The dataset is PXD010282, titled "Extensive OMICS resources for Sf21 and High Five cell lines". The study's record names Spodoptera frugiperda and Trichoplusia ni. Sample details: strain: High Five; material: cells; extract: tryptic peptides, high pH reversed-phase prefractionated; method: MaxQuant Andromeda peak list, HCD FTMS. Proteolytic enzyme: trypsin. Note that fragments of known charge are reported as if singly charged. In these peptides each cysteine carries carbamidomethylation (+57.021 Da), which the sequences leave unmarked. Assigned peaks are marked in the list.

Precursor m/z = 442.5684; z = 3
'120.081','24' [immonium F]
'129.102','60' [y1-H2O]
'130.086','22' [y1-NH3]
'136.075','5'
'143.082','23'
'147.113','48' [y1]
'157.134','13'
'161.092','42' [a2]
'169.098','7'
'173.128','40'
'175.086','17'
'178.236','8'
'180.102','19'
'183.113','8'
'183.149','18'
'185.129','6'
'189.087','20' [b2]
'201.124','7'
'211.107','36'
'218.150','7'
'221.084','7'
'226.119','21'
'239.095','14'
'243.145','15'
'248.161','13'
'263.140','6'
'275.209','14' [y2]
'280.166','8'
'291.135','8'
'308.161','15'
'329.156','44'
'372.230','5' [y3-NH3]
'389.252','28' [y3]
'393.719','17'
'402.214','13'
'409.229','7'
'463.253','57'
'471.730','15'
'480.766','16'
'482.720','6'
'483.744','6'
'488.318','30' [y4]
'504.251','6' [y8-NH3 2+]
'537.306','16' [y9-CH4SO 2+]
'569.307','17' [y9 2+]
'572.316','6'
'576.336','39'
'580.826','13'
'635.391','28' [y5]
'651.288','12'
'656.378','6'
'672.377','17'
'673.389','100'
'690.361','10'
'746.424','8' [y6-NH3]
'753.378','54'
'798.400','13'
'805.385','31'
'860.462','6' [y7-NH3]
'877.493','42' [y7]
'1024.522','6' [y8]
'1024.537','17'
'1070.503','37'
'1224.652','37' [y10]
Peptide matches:
1. TSLM[Oxidation]NQFVNKK (0.99)
PTMs: oxidation on M4 | Explained intensity: 35% | Backbone bonds with an ion: 9 of 10